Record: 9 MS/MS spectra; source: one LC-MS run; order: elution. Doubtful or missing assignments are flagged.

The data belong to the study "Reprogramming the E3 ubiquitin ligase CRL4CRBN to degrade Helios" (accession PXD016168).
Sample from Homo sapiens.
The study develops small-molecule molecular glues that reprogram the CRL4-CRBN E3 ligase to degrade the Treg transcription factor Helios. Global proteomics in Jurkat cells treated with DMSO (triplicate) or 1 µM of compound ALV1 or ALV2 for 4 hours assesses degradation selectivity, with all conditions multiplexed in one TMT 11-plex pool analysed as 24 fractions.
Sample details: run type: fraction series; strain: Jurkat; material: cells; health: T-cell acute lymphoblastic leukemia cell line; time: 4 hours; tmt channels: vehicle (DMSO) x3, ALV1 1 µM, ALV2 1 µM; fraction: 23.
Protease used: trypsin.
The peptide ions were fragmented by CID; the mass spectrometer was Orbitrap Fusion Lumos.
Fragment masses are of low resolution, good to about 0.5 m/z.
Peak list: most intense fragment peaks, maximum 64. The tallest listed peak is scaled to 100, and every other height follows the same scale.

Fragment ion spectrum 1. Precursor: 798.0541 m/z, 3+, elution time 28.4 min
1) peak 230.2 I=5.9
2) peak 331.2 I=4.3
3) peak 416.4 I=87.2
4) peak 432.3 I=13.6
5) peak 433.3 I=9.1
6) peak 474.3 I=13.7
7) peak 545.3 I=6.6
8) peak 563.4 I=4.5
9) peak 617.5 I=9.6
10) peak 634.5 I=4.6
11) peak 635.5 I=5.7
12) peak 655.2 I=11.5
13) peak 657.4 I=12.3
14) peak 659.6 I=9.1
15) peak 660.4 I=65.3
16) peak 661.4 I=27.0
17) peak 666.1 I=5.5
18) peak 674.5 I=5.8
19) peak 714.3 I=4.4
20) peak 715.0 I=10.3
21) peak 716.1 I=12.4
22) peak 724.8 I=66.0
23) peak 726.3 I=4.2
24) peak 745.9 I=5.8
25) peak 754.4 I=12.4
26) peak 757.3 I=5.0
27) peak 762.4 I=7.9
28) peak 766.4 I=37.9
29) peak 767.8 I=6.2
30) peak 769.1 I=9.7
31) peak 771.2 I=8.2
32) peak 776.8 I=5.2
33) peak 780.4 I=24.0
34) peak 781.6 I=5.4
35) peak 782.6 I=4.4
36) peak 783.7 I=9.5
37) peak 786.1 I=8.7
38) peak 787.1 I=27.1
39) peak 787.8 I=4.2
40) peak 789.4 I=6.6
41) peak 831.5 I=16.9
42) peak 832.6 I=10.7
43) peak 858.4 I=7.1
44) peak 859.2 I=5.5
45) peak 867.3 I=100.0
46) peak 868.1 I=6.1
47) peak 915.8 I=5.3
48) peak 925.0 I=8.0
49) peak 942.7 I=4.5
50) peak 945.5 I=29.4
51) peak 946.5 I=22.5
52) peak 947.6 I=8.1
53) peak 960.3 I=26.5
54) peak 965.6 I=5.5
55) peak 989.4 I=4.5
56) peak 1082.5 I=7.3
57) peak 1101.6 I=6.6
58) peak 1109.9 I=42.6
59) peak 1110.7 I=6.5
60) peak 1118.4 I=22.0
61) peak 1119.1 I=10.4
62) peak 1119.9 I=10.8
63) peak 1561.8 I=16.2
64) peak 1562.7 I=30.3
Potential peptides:
  (tmt)-GEEN(deam)GIDC(cam)NQVDK(tmt)PSDR: strong, 85%
Calculated monoisotopic mass: 2391.1378 Da
Bonds covered: 8 of 16
Annotation:
b2 or y5++	416.4
y4	474.3
b3	545.3
y9-H2O++	635.5
b4	660.4
b4 M+1	661.4
b10++	674.5
b11-H2O++	715.0
y10++	724.8
y5	831.5
y5 M+1	832.6
y13++	867.3
b7	945.5
b13++	960.3
b16++	1109.9
b12	1561.8
y11	1562.7

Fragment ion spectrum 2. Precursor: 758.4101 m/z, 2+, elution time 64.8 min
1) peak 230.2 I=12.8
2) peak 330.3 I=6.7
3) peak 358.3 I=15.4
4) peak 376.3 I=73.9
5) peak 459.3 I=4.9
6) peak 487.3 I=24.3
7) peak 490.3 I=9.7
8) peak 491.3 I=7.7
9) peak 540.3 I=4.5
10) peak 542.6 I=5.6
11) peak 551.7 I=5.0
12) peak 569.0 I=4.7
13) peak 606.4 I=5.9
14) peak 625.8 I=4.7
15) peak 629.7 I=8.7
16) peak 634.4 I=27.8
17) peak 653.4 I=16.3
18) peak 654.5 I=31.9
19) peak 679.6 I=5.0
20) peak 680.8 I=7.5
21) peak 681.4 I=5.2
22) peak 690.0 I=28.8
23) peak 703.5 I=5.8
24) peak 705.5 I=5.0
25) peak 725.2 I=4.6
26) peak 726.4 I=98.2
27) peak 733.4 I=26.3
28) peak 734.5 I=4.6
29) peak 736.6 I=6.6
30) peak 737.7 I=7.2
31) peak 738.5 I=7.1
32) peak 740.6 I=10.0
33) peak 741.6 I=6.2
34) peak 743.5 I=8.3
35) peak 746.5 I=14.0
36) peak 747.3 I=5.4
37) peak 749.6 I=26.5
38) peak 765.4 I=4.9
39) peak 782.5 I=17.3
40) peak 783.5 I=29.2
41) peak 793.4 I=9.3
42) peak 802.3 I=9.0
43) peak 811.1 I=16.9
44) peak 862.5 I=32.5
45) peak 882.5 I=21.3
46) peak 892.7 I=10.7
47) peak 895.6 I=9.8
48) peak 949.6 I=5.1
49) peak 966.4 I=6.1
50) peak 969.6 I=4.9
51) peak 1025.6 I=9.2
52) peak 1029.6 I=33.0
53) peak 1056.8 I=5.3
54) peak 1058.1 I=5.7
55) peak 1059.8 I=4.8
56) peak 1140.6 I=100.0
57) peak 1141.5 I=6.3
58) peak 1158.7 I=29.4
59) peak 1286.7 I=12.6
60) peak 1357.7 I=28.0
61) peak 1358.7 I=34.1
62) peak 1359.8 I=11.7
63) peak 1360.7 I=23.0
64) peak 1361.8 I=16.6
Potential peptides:
  (tmt)-QQ(deam)FVEYDK(tmt): very strong, 98%
Calculated monoisotopic mass: 1514.8023 Da
Bonds covered: 7 of 7
Annotation:
a1	330.3
b1	358.3
y1	376.3
a2	459.3
b2	487.3
a3	606.4
b3	634.4
y3	654.5
a4	705.5
b4	733.4
b4 M+1	734.5
prec-H2O++	749.6
y4-H2O	765.4
y4	783.5
b5	862.5
y5	882.5
b6	1025.6
y6	1029.6
b7	1140.6
b7 M+1	1141.5
y7	1158.7

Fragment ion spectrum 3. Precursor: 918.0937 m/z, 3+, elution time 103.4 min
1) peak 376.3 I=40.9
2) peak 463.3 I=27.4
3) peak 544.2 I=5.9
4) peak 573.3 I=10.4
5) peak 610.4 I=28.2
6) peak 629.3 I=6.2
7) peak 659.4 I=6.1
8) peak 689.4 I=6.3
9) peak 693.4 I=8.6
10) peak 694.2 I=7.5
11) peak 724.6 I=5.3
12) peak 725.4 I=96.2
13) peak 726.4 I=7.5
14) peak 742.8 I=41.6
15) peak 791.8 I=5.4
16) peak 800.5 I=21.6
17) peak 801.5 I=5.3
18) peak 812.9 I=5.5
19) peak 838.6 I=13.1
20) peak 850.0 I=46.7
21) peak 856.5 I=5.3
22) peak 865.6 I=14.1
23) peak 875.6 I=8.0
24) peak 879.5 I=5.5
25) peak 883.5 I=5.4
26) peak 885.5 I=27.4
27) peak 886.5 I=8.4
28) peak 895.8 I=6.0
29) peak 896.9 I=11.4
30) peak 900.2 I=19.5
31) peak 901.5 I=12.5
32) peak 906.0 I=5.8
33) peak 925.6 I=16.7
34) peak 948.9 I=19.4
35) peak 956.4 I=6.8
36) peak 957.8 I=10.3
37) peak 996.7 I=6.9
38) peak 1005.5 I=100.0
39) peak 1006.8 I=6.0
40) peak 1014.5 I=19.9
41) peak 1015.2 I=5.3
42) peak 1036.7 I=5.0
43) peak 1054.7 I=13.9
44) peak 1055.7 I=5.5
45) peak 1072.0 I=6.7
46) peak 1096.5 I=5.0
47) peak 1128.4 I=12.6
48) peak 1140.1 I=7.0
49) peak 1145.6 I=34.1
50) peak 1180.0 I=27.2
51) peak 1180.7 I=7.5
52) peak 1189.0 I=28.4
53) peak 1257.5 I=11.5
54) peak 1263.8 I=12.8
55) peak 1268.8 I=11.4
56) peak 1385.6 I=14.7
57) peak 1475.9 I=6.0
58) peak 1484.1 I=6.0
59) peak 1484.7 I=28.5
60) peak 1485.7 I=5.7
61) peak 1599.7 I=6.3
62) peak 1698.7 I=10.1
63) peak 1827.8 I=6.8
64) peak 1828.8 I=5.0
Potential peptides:
  (tmt)-GQES(ph)SSDQEQVDVESIDFSK(tmt): weak, 45%
  (tmt)-GQESS(ph)SDQEQVDVESIDFSK(tmt): very weak, 30%
  (tmt)-GQESSS(ph)DQEQVDVESIDFSK(tmt): very weak, 25%
Annotation (first sequence):
y1	376.3
y2	463.3
b3	544.2
y3	610.4
b9++	629.3
b10++ or b4-H2O	693.4
y4	725.4
y4 M+1	726.4
b11++	742.8
b12++	800.5
y12++	812.9
y5	838.6
b13++	850.0
b14-H3PO4++	865.6
y6	925.6
b15-H2O++	948.9
b15++	957.8
b16-H2O++	1005.5
b16++	1014.5
y7-H2O	1036.7
y7	1054.7
y7 M+1	1055.7
b17++	1072.0
b8	1128.4
b19-H3PO4++	1140.1
b18++	1145.6
b19-H2O++	1180.0
b19++	1189.0
b9	1257.5
y9	1268.8
b10	1385.6
b11	1484.7
b11 M+1	1485.7
b12	1599.7
b13	1698.7
b14	1827.8
b14 M+1	1828.8

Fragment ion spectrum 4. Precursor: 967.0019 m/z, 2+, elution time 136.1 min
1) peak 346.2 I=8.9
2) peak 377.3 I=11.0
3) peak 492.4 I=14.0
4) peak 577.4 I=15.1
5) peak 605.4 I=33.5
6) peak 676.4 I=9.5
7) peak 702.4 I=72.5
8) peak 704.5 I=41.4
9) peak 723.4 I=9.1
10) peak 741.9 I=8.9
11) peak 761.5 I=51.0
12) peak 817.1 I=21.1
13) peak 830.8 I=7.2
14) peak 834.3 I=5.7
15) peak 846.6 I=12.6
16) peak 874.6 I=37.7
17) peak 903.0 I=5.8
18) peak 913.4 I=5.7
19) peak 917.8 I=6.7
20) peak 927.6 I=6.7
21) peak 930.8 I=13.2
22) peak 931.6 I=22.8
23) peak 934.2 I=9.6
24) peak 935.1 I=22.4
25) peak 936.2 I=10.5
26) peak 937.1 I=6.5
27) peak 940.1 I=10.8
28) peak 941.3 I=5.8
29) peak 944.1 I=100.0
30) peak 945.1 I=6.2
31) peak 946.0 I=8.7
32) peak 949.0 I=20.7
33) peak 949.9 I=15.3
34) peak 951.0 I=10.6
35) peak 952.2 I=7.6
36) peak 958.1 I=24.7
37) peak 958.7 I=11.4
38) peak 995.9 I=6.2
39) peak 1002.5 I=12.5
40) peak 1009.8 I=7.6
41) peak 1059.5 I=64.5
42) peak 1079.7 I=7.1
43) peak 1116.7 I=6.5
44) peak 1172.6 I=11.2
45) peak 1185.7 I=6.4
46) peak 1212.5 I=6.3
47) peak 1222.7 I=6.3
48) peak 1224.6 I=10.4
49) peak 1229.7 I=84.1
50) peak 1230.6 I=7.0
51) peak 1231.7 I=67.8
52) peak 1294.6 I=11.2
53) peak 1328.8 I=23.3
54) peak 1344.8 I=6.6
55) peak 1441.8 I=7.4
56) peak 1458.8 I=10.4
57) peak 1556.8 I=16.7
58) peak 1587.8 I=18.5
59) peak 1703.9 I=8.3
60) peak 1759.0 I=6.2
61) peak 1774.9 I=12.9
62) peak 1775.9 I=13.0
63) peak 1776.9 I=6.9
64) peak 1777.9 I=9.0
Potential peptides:
  (tmt)-FS(fo)LVGIGGQDLNEGNR: strong, 90%
Calculated monoisotopic mass: 1931.9904 Da
Bonds covered: 13 of 15
Annotation:
y3	346.2
b1	377.3
b2	492.4
a3	577.4
b3	605.4
a4	676.4
y6	702.4
b4	704.5
b5	761.5
a6	846.6
b6	874.6
y8-H2O	927.6
b7	931.6
prec-H2O++	958.1
y9	1002.5
y10	1059.5
b9	1116.7
y11	1172.6
y12-NH3	1212.5
y12	1229.7
y12 M+1	1230.6
b10	1231.7
y13	1328.8
b11	1344.8
b12	1458.8
y15	1556.8
b13	1587.8
b15	1759.0

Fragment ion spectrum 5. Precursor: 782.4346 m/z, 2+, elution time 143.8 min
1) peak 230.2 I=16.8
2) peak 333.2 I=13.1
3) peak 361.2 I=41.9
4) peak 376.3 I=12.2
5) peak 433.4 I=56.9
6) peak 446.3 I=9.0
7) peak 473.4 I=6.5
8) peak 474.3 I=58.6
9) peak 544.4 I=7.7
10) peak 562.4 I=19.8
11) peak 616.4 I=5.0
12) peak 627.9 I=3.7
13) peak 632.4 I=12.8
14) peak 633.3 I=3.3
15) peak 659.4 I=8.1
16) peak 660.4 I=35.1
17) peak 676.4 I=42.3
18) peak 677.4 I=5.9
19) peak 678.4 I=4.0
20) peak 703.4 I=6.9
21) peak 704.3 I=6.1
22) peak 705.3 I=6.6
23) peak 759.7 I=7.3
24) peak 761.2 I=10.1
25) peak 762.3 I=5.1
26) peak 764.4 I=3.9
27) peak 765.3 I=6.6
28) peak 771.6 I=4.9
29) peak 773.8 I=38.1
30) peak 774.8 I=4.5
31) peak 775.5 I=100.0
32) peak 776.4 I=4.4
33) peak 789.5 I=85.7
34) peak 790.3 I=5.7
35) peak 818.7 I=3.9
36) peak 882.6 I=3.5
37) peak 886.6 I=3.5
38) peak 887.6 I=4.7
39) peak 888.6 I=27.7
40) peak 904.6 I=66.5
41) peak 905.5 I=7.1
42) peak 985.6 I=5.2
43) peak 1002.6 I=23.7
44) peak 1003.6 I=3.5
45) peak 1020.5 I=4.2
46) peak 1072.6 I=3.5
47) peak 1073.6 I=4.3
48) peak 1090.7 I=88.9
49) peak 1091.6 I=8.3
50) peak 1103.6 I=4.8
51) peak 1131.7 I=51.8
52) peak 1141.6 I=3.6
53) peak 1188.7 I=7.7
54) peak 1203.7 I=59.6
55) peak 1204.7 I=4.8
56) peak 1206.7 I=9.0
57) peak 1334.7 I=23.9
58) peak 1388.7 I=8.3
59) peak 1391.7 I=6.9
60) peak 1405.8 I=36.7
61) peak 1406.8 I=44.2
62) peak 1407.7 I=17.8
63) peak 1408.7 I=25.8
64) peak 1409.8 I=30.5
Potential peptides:
  (tmt)-MLWDLNEGK(tmt): very strong, 99%
Calculated monoisotopic mass: 1562.8532 Da
Bonds covered: 8 of 8
Annotation:
a1	333.2
b1	361.2
y1	376.3
y2	433.4
a2	446.3
b2	474.3
y3-H2O	544.4
y3	562.4
a3	632.4
y4-NH3	659.4
b3	660.4
y4	676.4
y4 M+1	677.4
y5-H2O	771.6
prec-H2O++	773.8
b4	775.5
b4 M+1	776.4
y5	789.5
y5 M+1	790.3
y6-H2O	886.6
y6-NH3	887.6
b5	888.6
y6	904.6
y6 M+1	905.5
b6-NH3	985.6
b6	1002.6
b6 M+1	1003.6
y7-H2O	1072.6
y7-NH3	1073.6
y7	1090.7
y7 M+1	1091.6
a7	1103.6
b7	1131.7
b8	1188.7
y8	1203.7
y8 M+1	1204.7

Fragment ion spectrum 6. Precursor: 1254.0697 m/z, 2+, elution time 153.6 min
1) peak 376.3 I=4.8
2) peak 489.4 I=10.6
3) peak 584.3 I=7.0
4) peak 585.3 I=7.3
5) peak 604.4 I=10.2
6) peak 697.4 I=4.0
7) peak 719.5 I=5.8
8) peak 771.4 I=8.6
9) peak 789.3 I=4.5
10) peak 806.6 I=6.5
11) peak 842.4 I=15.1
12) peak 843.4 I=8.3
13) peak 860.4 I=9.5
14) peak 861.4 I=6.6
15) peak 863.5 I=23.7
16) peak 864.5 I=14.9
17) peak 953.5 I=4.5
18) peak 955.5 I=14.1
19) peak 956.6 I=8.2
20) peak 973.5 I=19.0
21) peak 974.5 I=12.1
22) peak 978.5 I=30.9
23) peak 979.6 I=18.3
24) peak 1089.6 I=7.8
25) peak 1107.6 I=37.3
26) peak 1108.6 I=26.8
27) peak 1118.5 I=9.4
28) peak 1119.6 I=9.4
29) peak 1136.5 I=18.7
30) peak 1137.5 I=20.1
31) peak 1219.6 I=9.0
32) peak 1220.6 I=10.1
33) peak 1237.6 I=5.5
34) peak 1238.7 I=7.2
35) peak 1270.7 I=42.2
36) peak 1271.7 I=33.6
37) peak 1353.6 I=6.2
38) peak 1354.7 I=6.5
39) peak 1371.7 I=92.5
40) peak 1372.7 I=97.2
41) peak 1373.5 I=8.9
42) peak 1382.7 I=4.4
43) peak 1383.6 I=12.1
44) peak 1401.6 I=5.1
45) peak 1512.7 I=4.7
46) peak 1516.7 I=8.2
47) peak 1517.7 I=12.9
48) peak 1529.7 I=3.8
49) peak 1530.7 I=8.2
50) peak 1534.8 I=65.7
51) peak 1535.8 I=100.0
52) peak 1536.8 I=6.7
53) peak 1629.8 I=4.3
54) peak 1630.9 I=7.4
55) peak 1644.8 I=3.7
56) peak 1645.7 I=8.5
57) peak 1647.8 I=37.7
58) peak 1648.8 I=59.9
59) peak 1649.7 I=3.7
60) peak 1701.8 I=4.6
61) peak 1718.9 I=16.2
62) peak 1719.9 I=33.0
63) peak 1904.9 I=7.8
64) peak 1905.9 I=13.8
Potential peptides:
  EESAADWALYTYEDGSDDLK(tmt): very strong, 99%
Calculated monoisotopic mass: 2506.1226 Da
Bonds covered: 14 of 19
Annotation:
y1	376.3
y2	489.4
b6-H2O	585.3
y3	604.4
y4	719.5
b7-H2O	771.4
b7	789.3
y5	806.6
b8-H2O	842.4
b8-H2O M+1	843.4
b8	860.4
b8 M+1	861.4
y6	863.5
y6 M+1	864.5
b9-H2O	955.5
b9-H2O M+1	956.6
b9	973.5
b9 M+1	974.5
y7	978.5
y7 M+1	979.6
y8-H2O	1089.6
y8	1107.6
y8 M+1	1108.6
b10-H2O	1118.5
b10	1136.5
b11-H2O	1219.6
b11-NH3	1220.6
b11	1237.6
y9	1270.7
y9 M+1	1271.7
y10-H2O	1353.6
y10-NH3	1354.7
y10	1371.7
a12	1372.7
b12-H2O	1382.7
b12-NH3	1383.6
b13-NH3	1512.7
y11-H2O	1516.7
y11-NH3	1517.7
b13	1529.7
y11	1534.8
y12-H2O	1629.8
y12-NH3	1630.9
b14	1644.8
y12	1647.8
b15	1701.8
y13	1718.9
y14	1904.9

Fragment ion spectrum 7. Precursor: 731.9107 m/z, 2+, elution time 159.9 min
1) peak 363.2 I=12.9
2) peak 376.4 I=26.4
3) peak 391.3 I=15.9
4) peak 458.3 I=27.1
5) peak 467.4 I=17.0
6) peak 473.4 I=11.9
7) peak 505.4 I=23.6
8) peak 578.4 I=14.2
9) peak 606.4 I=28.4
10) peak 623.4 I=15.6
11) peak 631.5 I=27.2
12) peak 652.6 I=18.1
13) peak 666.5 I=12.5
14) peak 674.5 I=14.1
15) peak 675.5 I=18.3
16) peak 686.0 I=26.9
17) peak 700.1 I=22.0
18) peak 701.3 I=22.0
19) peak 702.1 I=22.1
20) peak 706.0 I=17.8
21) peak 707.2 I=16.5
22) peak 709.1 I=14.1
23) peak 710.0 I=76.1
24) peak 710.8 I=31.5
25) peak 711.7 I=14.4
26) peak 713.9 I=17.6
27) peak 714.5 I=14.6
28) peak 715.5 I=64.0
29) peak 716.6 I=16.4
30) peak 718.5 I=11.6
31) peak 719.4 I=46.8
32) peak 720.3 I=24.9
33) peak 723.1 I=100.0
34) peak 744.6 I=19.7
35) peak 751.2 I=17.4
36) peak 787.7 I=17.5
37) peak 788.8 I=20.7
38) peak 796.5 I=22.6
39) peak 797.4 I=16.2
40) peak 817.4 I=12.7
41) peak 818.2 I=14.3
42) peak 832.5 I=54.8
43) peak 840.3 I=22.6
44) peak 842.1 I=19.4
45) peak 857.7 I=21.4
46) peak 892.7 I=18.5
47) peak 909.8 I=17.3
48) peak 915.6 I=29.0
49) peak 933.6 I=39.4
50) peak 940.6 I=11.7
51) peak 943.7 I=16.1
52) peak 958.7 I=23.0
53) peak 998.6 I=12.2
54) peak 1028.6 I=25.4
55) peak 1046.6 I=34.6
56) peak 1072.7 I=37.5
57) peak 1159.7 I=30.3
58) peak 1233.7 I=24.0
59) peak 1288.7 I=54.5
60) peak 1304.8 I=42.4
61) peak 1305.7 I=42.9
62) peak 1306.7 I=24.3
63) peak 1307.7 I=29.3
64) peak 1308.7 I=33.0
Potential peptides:
  (tmt)-C(cam)N(deam)TLITLIER: very strong, 99%
Calculated monoisotopic mass: 1461.8064 Da
Bonds covered: 8 of 9
Annotation:
b3	606.4
y5	631.5
b4	719.4
b4 M+1	720.3
prec-H2O++	723.1
y6	744.6
b5	832.5
y7	857.7
b6-H2O	915.6
b6	933.6
y8-H2O	940.6
y8	958.7
b7-H2O	1028.6
b7	1046.6
b8	1159.7
b9	1288.7

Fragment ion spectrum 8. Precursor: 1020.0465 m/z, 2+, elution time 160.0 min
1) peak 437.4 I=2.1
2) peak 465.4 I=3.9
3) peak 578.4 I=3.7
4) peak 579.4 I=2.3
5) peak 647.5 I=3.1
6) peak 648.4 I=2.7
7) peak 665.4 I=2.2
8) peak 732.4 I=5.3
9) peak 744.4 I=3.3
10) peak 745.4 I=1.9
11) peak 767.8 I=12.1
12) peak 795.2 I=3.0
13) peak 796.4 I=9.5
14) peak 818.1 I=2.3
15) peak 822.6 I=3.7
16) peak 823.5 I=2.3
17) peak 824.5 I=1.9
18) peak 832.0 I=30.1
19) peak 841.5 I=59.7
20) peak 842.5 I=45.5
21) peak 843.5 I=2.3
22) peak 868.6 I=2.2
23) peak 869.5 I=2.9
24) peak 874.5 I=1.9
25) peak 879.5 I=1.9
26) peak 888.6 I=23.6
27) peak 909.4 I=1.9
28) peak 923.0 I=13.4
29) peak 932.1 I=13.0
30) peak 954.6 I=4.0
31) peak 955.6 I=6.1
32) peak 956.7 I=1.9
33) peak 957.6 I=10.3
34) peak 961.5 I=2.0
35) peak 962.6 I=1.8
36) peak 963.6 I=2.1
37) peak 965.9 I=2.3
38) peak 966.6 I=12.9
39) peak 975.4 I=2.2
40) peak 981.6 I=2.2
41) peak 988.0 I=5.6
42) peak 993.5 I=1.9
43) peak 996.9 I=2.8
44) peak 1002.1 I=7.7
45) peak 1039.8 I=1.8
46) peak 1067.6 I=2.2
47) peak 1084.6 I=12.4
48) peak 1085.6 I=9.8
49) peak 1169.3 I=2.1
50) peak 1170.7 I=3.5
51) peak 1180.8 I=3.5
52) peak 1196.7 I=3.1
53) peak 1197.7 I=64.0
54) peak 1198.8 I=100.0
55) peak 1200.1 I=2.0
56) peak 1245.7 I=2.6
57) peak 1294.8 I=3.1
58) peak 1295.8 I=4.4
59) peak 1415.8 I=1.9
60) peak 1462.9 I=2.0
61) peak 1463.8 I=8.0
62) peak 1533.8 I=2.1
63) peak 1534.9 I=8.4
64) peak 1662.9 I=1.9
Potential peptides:
  (tmt)-WHTLTSELPPAAGALSSA at M+1: very strong, 99%
Calculated monoisotopic mass: 2037.0734 Da
Bonds covered: 8 of 17
Annotation:
y8	647.5
y9	744.4
y9 M+1	745.4
b12++	767.8
y10	841.5
b5	868.6
y11	954.6
b6	955.6
b6 M+1	956.7
b7-NH3	1067.6
b7	1084.6
b7 M+1	1085.6
y13	1170.7
b8	1197.7
b9	1294.8
b11	1462.9
b12	1533.8

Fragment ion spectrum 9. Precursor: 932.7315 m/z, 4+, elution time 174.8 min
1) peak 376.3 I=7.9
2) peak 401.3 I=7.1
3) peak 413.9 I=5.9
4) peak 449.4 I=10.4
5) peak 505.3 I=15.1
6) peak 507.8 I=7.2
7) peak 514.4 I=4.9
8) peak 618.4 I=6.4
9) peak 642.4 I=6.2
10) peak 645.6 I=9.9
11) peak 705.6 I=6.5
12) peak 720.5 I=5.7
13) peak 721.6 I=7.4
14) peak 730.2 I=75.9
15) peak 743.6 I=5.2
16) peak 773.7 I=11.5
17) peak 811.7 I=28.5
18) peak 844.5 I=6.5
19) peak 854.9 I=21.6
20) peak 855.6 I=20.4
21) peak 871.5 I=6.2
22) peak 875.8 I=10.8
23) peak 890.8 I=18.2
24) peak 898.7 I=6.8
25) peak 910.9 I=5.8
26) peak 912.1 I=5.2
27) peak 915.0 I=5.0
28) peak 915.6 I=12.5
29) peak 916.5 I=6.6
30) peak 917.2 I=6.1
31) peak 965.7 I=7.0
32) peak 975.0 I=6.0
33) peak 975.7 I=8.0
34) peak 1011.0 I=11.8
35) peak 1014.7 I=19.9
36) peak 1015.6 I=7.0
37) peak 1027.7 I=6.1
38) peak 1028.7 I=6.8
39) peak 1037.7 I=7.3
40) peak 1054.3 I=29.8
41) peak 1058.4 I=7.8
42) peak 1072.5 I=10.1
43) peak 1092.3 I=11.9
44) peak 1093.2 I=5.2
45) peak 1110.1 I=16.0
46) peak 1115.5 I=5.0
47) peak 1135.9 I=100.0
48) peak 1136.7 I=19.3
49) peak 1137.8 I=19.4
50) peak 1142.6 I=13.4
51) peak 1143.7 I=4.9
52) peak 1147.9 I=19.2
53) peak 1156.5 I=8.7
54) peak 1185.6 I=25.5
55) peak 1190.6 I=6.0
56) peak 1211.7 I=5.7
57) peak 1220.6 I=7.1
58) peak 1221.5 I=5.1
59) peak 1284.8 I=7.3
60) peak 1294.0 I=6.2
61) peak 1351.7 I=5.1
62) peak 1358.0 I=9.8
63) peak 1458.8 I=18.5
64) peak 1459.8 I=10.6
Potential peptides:
  (tmt)-ALNSQTAVQFQQYAAQQYPGNYEQQQILIR: very strong, 99%
Calculated monoisotopic mass: 3726.8957 Da
Bonds covered: 18 of 29
Annotation:
y3	401.3
y5	642.4
b10++	645.6
y12++	730.2
b5	743.6
y13++	811.7
b6	844.5
b13++	854.9
y14++	875.8
b14++	890.8
y7	898.7
b7	915.6
b7 M+1	916.5
b15-H2O++	917.2
y16++	975.0
y17++	1011.0
b8	1014.7
b8 M+1	1015.6
y8	1027.7
b17++	1054.3
y18++	1092.3
b18++	1135.9
b9	1142.6
b9 M+1	1143.7
y19++	1156.5
y9	1190.6
y21++	1294.0
y22++	1358.0
y12	1458.8
y12 M+1	1459.8